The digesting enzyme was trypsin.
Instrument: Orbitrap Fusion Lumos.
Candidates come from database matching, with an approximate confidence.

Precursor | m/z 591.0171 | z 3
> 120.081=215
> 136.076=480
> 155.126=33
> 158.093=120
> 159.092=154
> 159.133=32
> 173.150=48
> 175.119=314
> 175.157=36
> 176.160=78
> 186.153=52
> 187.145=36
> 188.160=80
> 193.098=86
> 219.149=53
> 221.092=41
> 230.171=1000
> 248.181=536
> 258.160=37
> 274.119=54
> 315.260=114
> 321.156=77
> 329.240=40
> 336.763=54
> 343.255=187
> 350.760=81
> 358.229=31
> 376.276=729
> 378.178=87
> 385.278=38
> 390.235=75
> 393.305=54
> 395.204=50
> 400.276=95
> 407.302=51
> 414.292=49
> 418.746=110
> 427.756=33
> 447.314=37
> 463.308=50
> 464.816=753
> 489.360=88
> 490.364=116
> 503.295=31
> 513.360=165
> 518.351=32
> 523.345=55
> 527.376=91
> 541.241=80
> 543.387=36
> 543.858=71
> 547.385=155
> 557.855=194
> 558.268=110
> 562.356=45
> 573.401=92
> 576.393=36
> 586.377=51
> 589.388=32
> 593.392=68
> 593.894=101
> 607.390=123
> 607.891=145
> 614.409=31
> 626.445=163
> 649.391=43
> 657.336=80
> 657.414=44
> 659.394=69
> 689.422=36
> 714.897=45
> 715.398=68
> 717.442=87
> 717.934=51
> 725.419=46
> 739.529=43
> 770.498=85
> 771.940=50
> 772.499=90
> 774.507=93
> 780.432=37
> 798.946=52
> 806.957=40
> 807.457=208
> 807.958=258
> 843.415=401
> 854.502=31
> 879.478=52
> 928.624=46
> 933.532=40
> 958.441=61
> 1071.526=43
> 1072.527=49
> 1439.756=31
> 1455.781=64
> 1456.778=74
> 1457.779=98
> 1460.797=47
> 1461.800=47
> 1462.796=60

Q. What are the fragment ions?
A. y1 175.119 | y3 395.204 | y4 558.268 | y5 657.336 | y6 843.415 | y7 958.441 | y8 1071.526 | y9^2+ 714.897 | b1 343.255 | b2^2+ 350.760 | b3^2+ 407.302 | b4 928.624 | b4^2+ 464.816 | b5^2+ 557.855 | b6^2+ 607.390 | y1-NH3 158.093 | y2-NH3 321.156 | y3-NH3 378.178 | y4-NH3 541.241 | a1 315.260 | internal K(tmt)LD 586.377 | imm Y 136.076 | imm W 159.092 | whole tag 230.171 | b6^2+ M+1 607.891 | y9^2+ M+1 715.398 | y8 M+1 1072.527

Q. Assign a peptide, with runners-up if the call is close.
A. {"(tmt)-LK(tmt)LDWVYGYR": 0.99}

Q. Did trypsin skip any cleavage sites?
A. 1 in total, after K2.

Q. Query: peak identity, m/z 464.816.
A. m/z 464.816 is due to b4^2+, that is, the first 4 residues (LKLD), charge 2+.